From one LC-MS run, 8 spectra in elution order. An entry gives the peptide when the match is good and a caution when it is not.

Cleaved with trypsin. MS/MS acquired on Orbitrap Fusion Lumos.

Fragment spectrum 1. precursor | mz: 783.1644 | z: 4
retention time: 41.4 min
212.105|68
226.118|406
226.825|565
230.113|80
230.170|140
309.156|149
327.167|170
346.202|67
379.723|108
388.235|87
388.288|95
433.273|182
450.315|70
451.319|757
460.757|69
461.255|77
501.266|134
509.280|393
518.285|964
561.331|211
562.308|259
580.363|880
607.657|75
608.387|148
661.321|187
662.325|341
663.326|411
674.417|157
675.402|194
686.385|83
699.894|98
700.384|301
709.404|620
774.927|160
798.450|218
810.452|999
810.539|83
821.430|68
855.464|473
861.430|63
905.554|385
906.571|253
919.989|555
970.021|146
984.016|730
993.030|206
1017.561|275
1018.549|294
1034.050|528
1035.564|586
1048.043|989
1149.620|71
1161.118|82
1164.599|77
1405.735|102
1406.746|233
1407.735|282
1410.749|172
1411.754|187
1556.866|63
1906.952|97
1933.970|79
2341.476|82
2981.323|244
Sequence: [+304.2071]-QQITQNPQ[+0.9840]RPVNEQQPQTEEK[+304.2071], probability 45%; or [+304.2071]-QQITQN[+0.9840]PQRPVNEQQPQTEEK[+304.2071], probability 30%; or [+304.2071]-QQITQ[+0.9840]NPQRPVNEQQPQTEEK[+304.2071], probability 10%; or [+304.2071]-QQITQNPQRPVN[+0.9840]EQQPQTEEK[+304.2071], probability 5%
The doubt is over which residue is modified.
Peak assignments, assuming the first:
212.105|68 int. NP
226.118|406 int. QP
226.825|565 ?
230.113|80 int. TQ
230.170|140 ?
309.156|149 int. PQT-H2O
327.167|170 int. PQT
346.202|67 y3-H2O++
379.723|108 ?
388.235|87 ?
388.288|95 ?
433.273|182 b1+
450.315|70 ?
451.319|757 y1+
460.757|69 y5-H2O++
461.255|77 y5-H2O++ iso1
501.266|134 ?
509.280|393 y6-H2O++
518.285|964 y6++
561.331|211 b2+
562.308|259 ?
580.363|880 y2+
607.657|75 ?
608.387|148 ?
661.321|187 ?
662.325|341 ?
663.326|411 ?
674.417|157 b3+
675.402|194 ?
686.385|83 ?
699.894|98 ?
700.384|301 b9++
709.404|620 y3+
774.927|160 ?
798.450|218 b11++
810.452|999 y4+
810.539|83 ?
821.430|68 ?
855.464|473 b12++
861.430|63 ?
905.554|385 ?
906.571|253 ?
919.989|555 b13++
970.021|146 ?
984.016|730 b14++
993.030|206 ?
1017.561|275 b6+
1018.549|294 ?
1034.050|528 ?
1035.564|586 y6+
1048.043|989 b15++
1149.620|71 ?
1161.118|82 ?
1164.599|77 ?
1405.735|102 ?
1406.746|233 ?
1407.735|282 ?
1410.749|172 ?
1411.754|187 ?
1556.866|63 ?
1906.952|97 ?
1933.970|79 ?
2341.476|82 ?
2981.323|244 ?

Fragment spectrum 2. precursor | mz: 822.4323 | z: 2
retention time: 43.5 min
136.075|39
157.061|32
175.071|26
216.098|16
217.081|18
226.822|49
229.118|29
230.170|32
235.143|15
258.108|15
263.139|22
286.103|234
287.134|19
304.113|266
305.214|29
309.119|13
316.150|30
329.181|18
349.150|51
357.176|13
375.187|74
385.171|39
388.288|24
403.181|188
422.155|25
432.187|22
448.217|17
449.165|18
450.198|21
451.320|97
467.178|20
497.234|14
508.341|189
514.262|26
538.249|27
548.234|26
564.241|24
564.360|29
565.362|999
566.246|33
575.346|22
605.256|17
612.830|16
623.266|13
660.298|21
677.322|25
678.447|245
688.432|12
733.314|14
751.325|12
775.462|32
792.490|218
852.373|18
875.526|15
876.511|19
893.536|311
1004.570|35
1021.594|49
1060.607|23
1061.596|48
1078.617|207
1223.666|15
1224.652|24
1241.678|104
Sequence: SSEVYGQTNIGGK[+304.2071], probability 99%
Theoretical neutral mass: 1642.8487 Da
Bond coverage: 11 of 12
Peak assignments:
136.075|39 imm. Y
157.061|32 b2-H2O+
175.071|26 b2+
216.098|16 int. TN
217.081|18 int. SE
226.822|49 ?
229.118|29 int. EV
230.170|32 ?
235.143|15 int. VY-CO
258.108|15 ?
263.139|22 int. VY
286.103|234 b3-H2O+
287.134|19 int. GQT
304.113|266 b3+
305.214|29 intact tag
309.119|13 ?
316.150|30 int. SEV
329.181|18 int. TNI
349.150|51 int. YGQ
357.176|13 ?
375.187|74 a4+
385.171|39 b4-H2O+
388.288|24 ?
403.181|188 b4+
422.155|25 ?
432.187|22 ?
448.217|17 int. VYGQ
449.165|18 ?
450.198|21 int. YGQT
451.320|97 y1+
467.178|20 ?
497.234|14 ?
508.341|189 y2+
514.262|26 ?
538.249|27 a5+
548.234|26 b5-H2O+
564.241|24 ?
564.360|29 ?
565.362|999 y3+
566.246|33 b5+
575.346|22 ?
605.256|17 b6-H2O+
612.830|16 y9-NH3++
623.266|13 b6+
660.298|21 ?
677.322|25 ?
678.447|245 y4+
688.432|12 ?
733.314|14 b7-H2O+
751.325|12 b7+
775.462|32 y5-NH3+
792.490|218 y5+
852.373|18 b8+
875.526|15 y6-H2O+
876.511|19 y6-NH3+
893.536|311 y6+
1004.570|35 y7-NH3+
1021.594|49 y7+
1060.607|23 y8-H2O+
1061.596|48 y8-NH3+
1078.617|207 y8+
1223.666|15 y9-H2O+
1224.652|24 y9-NH3+
1241.678|104 y9+

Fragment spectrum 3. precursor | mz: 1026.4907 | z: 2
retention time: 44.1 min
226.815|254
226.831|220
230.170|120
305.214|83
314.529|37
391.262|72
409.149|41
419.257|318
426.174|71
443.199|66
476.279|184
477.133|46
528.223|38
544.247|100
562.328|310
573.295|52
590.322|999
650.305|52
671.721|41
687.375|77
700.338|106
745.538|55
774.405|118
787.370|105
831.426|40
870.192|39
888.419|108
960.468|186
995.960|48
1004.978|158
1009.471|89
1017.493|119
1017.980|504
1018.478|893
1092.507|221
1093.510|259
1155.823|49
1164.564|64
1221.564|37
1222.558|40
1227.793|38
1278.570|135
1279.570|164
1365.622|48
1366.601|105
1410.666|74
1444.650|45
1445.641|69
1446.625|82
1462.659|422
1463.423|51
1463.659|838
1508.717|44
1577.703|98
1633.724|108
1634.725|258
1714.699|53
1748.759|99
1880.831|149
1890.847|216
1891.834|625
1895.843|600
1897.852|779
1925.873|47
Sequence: [+304.2071]-NGNPSGEGFTSGVTN[-17.0265]NGR, probability 35%; or [+304.2071]-NGNPSGEGFTSGVTNN[-17.0265]GR, probability 35%; or something else, probability 30%
The doubt is over which residue is modified.
Peak assignments, assuming the first:
226.815|254 ?
226.831|220 ?
230.170|120 ?
305.214|83 intact tag
314.529|37 ?
391.262|72 a1+
409.149|41 ?
419.257|318 b1+
426.174|71 y4-NH3+
443.199|66 y4+
476.279|184 b2+
477.133|46 ?
528.223|38 ?
544.247|100 y5+
562.328|310 a3+
573.295|52 b3-NH3+
590.322|999 b3+
650.305|52 ?
671.721|41 ?
687.375|77 b4+
700.338|106 y7+
745.538|55 ?
774.405|118 b5+
787.370|105 y8+
831.426|40 b6+
870.192|39 ?
888.419|108 y9+
960.468|186 b7+
995.960|48 ?
1004.978|158 ?
1009.471|89 ?
1017.493|119 b8+
1017.980|504 precursor-NH3++
1018.478|893 precursor-NH3++ iso1
1092.507|221 y11+
1093.510|259 y11+ iso1
1155.823|49 ?
1164.564|64 b9+
1221.564|37 ?
1222.558|40 ?
1227.793|38 ?
1278.570|135 y13+
1279.570|164 y13+ iso1
1365.622|48 ?
1366.601|105 ?
1410.666|74 ?
1444.650|45 y15-H2O+
1445.641|69 y15-NH3+
1446.625|82 ?
1462.659|422 y15+
1463.423|51 ?
1463.659|838 ?
1508.717|44 ?
1577.703|98 ?
1633.724|108 y17+
1634.725|258 ?
1714.699|53 ?
1748.759|99 ?
1880.831|149 ?
1890.847|216 ?
1891.834|625 ?
1895.843|600 ?
1897.852|779 ?
1925.873|47 ?

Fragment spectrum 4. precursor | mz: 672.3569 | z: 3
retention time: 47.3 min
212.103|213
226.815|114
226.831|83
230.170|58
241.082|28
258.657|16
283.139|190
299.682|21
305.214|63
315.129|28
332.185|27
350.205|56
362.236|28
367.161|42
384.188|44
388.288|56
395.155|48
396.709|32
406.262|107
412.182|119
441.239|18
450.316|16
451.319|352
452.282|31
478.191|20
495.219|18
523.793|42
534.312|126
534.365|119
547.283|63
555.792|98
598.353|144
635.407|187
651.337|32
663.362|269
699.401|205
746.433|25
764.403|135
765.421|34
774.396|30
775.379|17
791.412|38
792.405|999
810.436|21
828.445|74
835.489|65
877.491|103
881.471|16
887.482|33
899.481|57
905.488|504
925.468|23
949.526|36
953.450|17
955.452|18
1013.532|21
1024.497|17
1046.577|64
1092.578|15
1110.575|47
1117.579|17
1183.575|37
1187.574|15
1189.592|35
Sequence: [+304.2071]-TQQ[+0.9840]EIPNAETM[+15.9949]K[+304.2071], probability 85%; or [+304.2071]-TQ[+0.9840]QEIPNAETM[+15.9949]K[+304.2071], probability 10%
The doubt is over which residue is modified.
Theoretical neutral mass: 2014.0538 Da
Bond coverage: 10 of 11
Peak assignments, assuming the first:
212.103|213 int. PN
226.815|114 ?
226.831|83 ?
230.170|58 ?
241.082|28 ?
258.657|16 ?
283.139|190 int. PNA
299.682|21 y2++
305.214|63 intact tag
315.129|28 int. NAE
332.185|27 ?
350.205|56 y3++
362.236|28 ?
367.161|42 ?
384.188|44 ?
388.288|56 ?
395.155|48 ?
396.709|32 ?
406.262|107 b1+
412.182|119 int. PNAE
441.239|18 y5-H2O++
450.316|16 ?
451.319|352 y1+
452.282|31 ?
478.191|20 ?
495.219|18 ?
523.793|42 y7-CH4SO++
534.312|126 ?
534.365|119 ?
547.283|63 y7-NH3++
555.792|98 y7++
598.353|144 y2+
635.407|187 y3-CH4SO+
651.337|32 ?
663.362|269 b3+
699.401|205 y3+
746.433|25 ?
764.403|135 ?
765.421|34 ?
774.396|30 b4-H2O+
775.379|17 b4-NH3+
791.412|38 ?
792.405|999 b4+
810.436|21 y4-H2O+
828.445|74 y4+
835.489|65 y5-CH4SO+
877.491|103 a5+
881.471|16 y5-H2O+
887.482|33 b5-H2O+
899.481|57 y5+
905.488|504 b5+
925.468|23 ?
949.526|36 y6-CH4SO+
953.450|17 ?
955.452|18 ?
1013.532|21 y6+
1024.497|17 ?
1046.577|64 y7-CH4SO+
1092.578|15 ?
1110.575|47 y7+
1117.579|17 ?
1183.575|37 ?
1187.574|15 ?
1189.592|35 ?

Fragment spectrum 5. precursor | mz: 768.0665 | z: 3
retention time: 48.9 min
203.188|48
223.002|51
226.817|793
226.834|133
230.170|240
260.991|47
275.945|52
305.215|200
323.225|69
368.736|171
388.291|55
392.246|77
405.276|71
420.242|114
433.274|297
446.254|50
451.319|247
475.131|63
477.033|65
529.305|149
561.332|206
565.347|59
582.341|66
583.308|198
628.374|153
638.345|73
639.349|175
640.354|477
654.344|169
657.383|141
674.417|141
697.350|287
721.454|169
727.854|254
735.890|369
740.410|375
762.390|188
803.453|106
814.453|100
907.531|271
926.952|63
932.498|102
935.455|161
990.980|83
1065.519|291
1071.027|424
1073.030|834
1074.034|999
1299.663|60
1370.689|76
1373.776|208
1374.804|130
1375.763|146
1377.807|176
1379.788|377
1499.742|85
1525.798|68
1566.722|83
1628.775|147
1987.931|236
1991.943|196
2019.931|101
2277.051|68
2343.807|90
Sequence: [+304.2071]-QQIEEATSD[-18.0106]YDREK[+304.2071], probability 25%; or [+304.2071]-QQIEEATSDYD[-18.0106]REK[+304.2071], probability 25%; or [+304.2071]-QQIEEAT[-18.0106]SDYDREK[+304.2071], probability 25%; or [+304.2071]-QQIEEATS[-18.0106]DYDREK[+304.2071], probability 15%
The doubt is over which residue is modified.
Peak assignments, assuming the first:
203.188|48 ?
223.002|51 ?
226.817|793 ?
226.834|133 ?
230.170|240 ?
260.991|47 ?
275.945|52 ?
305.215|200 intact tag
323.225|69 ?
368.736|171 y3++
388.291|55 ?
392.246|77 ?
405.276|71 a1+
420.242|114 ?
433.274|297 b1+
446.254|50 ?
451.319|247 y1+
475.131|63 ?
477.033|65 ?
529.305|149 ?
561.332|206 b2+
565.347|59 ?
582.341|66 ?
583.308|198 ?
628.374|153 ?
638.345|73 ?
639.349|175 ?
640.354|477 ?
654.344|169 ?
657.383|141 b3-NH3+
674.417|141 b3+
697.350|287 ?
721.454|169 ?
727.854|254 ?
735.890|369 ?
740.410|375 ?
762.390|188 precursor-NH3+++
803.453|106 b4+
814.453|100 ?
907.531|271 ?
926.952|63 y13-NH3++
932.498|102 b5+
935.455|161 y13++
990.980|83 ?
1065.519|291 ?
1071.027|424 ?
1073.030|834 ?
1074.034|999 ?
1299.663|60 y8+
1370.689|76 y9+
1373.776|208 ?
1374.804|130 ?
1375.763|146 ?
1377.807|176 ?
1379.788|377 ?
1499.742|85 y10+
1525.798|68 ?
1566.722|83 b11+
1628.775|147 y11+
1987.931|236 ?
1991.943|196 ?
2019.931|101 ?
2277.051|68 ?
2343.807|90 ?

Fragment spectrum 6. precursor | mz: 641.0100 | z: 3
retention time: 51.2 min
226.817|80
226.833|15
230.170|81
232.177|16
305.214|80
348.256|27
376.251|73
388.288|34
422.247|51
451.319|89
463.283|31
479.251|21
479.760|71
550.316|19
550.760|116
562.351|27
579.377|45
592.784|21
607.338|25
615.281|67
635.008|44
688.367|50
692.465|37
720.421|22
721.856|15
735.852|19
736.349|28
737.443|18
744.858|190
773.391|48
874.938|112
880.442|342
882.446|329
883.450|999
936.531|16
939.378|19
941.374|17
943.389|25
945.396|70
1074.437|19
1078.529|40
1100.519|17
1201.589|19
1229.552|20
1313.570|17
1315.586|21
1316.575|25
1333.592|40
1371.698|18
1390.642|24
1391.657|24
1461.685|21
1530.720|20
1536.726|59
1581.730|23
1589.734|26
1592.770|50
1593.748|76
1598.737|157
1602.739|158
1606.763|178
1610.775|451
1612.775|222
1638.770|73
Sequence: [+304.2071]-ASSGLNEDEIQK[+304.2071] with a sodium ion in place of a proton (+21.982 Da) (unlocalised), probability 40%; or something else, probability 60%
Peak assignments:
226.817|80 ?
226.833|15 ?
230.170|81 ?
232.177|16 ?
305.214|80 intact tag
348.256|27 a1+
376.251|73 b1+
388.288|34 ?
422.247|51 ?
451.319|89 y1+
463.283|31 b2+
479.251|21 ?
479.760|71 y5++
550.316|19 b3+
550.760|116 ?
562.351|27 y2-NH3+
579.377|45 y2+
592.784|21 y7-NH3++
607.338|25 b4+
615.281|67 ?
635.008|44 precursor-H2O+++
688.367|50 ?
692.465|37 y3+
720.421|22 b5+
721.856|15 ?
735.852|19 ?
736.349|28 ?
737.443|18 ?
744.858|190 ?
773.391|48 y11++
874.938|112 ?
880.442|342 ?
882.446|329 ?
883.450|999 ?
936.531|16 ?
939.378|19 ?
941.374|17 ?
943.389|25 ?
945.396|70 ?
1074.437|19 ?
1078.529|40 ?
1100.519|17 b8+
1201.589|19 y7+
1229.552|20 b9+
1313.570|17 ?
1315.586|21 ?
1316.575|25 ?
1333.592|40 ?
1371.698|18 y9+
1390.642|24 ?
1391.657|24 ?
1461.685|21 ?
1530.720|20 ?
1536.726|59 ?
1581.730|23 ?
1589.734|26 ?
1592.770|50 ?
1593.748|76 ?
1598.737|157 ?
1602.739|158 ?
1606.763|178 ?
1610.775|451 ?
1612.775|222 ?
1638.770|73 ?

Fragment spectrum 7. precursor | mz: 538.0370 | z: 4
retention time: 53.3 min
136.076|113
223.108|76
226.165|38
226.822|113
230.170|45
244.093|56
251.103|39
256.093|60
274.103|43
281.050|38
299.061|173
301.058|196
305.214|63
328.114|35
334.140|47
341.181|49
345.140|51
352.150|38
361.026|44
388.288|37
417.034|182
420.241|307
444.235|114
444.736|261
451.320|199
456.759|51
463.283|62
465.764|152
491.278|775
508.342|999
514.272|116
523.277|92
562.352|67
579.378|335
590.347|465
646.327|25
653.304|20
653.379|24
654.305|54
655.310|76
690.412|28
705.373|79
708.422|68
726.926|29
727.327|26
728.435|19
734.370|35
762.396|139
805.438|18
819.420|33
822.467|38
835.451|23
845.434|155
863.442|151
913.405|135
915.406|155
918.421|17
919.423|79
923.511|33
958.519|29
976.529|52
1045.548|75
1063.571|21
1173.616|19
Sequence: [+304.2071]-DAVN[+0.9840]GTISYTNEAGK[+304.2071], probability 99%
Theoretical neutral mass: 2148.1196 Da
Bond coverage: 13 of 14
Peak assignments:
136.076|113 imm. Y
223.108|76 int. SY-CO
226.165|38 y1++
226.822|113 ?
230.170|45 ?
244.093|56 int. NE
251.103|39 int. SY
256.093|60 int. N[+0.9840]GT-H2O
274.103|43 int. N[+0.9840]GT
281.050|38 ?
299.061|173 ?
301.058|196 ?
305.214|63 intact tag
328.114|35 ?
334.140|47 int. SYT-H2O
341.181|49 ?
345.140|51 int. TNE
352.150|38 int. SYT
361.026|44 ?
388.288|37 ?
417.034|182 ?
420.241|307 b1+
444.235|114 ?
444.736|261 ?
451.320|199 y1+
456.759|51 ?
463.283|62 a2+
465.764|152 ?
491.278|775 b2+
508.342|999 y2+
514.272|116 ?
523.277|92 ?
562.352|67 a3+
579.378|335 y3+
590.347|465 b3+
646.327|25 ?
653.304|20 ?
653.379|24 ?
654.305|54 ?
655.310|76 ?
690.412|28 y4-H2O+
705.373|79 b4+
708.422|68 y4+
726.926|29 ?
727.327|26 ?
728.435|19 ?
734.370|35 ?
762.396|139 b5+
805.438|18 y5-NH3+
819.420|33 ?
822.467|38 y5+
835.451|23 a6+
845.434|155 b6-H2O+
863.442|151 b6+
913.405|135 ?
915.406|155 ?
918.421|17 ?
919.423|79 ?
923.511|33 y6+
958.519|29 b7-H2O+
976.529|52 b7+
1045.548|75 b8-H2O+
1063.571|21 ?
1173.616|19 y8+

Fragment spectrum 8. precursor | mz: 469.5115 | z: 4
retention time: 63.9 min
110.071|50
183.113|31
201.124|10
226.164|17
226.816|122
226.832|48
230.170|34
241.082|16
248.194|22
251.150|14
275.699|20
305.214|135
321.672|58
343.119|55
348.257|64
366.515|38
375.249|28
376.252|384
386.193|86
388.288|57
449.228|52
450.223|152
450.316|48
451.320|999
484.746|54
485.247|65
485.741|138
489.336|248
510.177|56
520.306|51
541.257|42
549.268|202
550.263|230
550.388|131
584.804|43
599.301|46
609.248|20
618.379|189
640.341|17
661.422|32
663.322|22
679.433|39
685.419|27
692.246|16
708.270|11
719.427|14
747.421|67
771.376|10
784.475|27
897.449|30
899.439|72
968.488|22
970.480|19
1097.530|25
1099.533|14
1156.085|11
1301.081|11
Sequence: [+304.2071]-ALEEAGAEVEVK[+304.2071], carrying a sodium ion in place of a proton (+21.982 Da) at an undetermined site, probability 90%
Peak assignments:
110.071|50 ?
183.113|31 ?
201.124|10 ?
226.164|17 y1++
226.816|122 ?
226.832|48 ?
230.170|34 ?
241.082|16 ?
248.194|22 ?
251.150|14 ?
275.699|20 y2++
305.214|135 intact tag
321.672|58 ?
343.119|55 ?
348.257|64 a1+
366.515|38 ?
375.249|28 ?
376.252|384 b1+
386.193|86 ?
388.288|57 ?
449.228|52 ?
450.223|152 ?
450.316|48 ?
451.320|999 y1+
484.746|54 ?
485.247|65 ?
485.741|138 ?
489.336|248 b2+
510.177|56 ?
520.306|51 ?
541.257|42 ?
549.268|202 ?
550.263|230 ?
550.388|131 y2+
584.804|43 ?
599.301|46 ?
609.248|20 ?
618.379|189 b3+
640.341|17 ?
661.422|32 y3-H2O+
663.322|22 ?
679.433|39 y3+
685.419|27 ?
692.246|16 ?
708.270|11 ?
719.427|14 ?
747.421|67 ?
771.376|10 ?
784.475|27 ?
897.449|30 ?
899.439|72 ?
968.488|22 ?
970.480|19 ?
1097.530|25 ?
1099.533|14 ?
1156.085|11 ?
1301.081|11 ?